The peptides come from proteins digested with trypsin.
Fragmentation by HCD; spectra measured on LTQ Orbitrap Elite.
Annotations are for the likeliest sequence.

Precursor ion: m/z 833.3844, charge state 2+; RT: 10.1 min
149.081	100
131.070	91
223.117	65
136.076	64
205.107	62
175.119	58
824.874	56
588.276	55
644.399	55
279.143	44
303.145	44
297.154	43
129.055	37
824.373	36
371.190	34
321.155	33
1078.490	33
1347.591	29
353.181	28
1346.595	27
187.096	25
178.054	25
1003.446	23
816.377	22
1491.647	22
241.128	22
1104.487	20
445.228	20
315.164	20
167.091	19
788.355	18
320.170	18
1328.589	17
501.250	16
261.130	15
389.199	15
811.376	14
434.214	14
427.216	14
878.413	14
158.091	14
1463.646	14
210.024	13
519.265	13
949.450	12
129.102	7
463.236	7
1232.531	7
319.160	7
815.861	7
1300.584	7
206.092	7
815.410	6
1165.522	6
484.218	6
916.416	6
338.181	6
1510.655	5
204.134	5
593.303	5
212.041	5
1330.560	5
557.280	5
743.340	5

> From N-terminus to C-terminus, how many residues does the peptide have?
Length: 13 residues.

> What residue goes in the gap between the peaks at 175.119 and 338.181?
That is a gap of 163.062, so it matches tyrosine (Y) (residue mass 163.063).

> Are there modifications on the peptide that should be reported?
No reportable modification.

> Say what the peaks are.
175.119 = y1 +R, 338.181 = y2 +Y, 501.250 = y3 +Y, 588.276 = y4 +S, 788.355 = y6 +AE, 916.416 = y7 +Q, 1003.446 = y8 +S, 1104.487 = y9 +T, 1346.595 = y11 +NQ, 320.170 = b2 +YR, 434.214 = b3 +N, 878.413 = b7, 949.450 = b8 +A, 1078.490 = b9 +E, 1165.522 = b10 +S, 1328.589 = b11 +Y, 1491.647 = b12 +Y, 158.091 = y1-NH3, 321.155 = y2-NH3, 484.218 = y3-NH3, 743.340 = y12-NH3^2+, 303.145 = b2-NH3, 1300.584 = a11, 1463.646 = a12, 824.373 = p-H2O^2+, 824.874 = p-NH3^2+, 136.076 = immonium Y, 1347.591 = y11 isotope

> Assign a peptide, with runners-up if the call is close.
YRNQTSQAESYYR
Match probability: 99%

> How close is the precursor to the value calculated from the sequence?
Calculated m/z: 833.3844; error: 0.0 ppm.